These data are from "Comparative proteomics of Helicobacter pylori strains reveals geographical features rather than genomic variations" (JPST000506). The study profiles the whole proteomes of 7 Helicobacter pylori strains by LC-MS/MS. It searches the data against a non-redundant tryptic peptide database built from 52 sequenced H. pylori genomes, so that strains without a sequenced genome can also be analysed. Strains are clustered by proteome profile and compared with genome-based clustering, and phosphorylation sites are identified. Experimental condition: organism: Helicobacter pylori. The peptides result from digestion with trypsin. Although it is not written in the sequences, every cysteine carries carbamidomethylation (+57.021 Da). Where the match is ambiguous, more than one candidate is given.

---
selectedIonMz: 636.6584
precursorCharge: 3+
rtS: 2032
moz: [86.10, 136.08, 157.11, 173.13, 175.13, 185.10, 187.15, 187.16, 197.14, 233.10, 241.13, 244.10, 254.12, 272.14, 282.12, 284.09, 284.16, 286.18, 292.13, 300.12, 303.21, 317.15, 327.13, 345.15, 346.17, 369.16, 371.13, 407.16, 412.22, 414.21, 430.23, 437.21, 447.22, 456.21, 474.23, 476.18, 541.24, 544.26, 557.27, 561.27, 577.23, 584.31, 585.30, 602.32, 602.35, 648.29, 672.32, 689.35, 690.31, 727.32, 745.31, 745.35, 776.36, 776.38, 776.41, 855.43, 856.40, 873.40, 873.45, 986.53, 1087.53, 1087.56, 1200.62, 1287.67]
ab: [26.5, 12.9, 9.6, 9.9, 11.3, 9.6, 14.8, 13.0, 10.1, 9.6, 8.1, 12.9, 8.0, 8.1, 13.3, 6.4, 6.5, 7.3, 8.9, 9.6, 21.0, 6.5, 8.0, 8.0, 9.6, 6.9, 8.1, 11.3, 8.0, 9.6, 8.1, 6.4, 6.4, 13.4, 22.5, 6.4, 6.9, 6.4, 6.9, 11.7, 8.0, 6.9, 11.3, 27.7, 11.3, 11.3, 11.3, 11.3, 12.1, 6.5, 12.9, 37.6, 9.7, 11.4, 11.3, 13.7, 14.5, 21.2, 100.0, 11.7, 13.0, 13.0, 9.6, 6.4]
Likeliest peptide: LTDGAYSLTIPSSPSDRK
Estimated probability: 0.99
PTMs: none; Precursor mass error: -5.4 ppm; Backbone bonds with an ion: 9 of 17; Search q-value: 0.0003; Precursor neutral mass: 1906.953 Da
Marked peaks:
187.15  a_2+
197.14  b_2-H2O+
286.18  y_2-NH3+
292.13  GAY internal
303.21  y_2+
369.16  b_4-H2O+
407.16  DGAY internal
437.21  y_8++
456.21  PSSPS internal
584.31  y_5-H2O+
585.30  y_5-NH3+
602.32  y_5+
672.32  y_6-NH3+
689.35  y_6+
690.31  b_7-H2O+
776.38  y_7+
855.43  y_8-H2O+
856.40  y_8-NH3+
873.45  y_8+
986.53  y_9+
1087.56  y_10+
1200.62  y_11+
1287.67  y_12+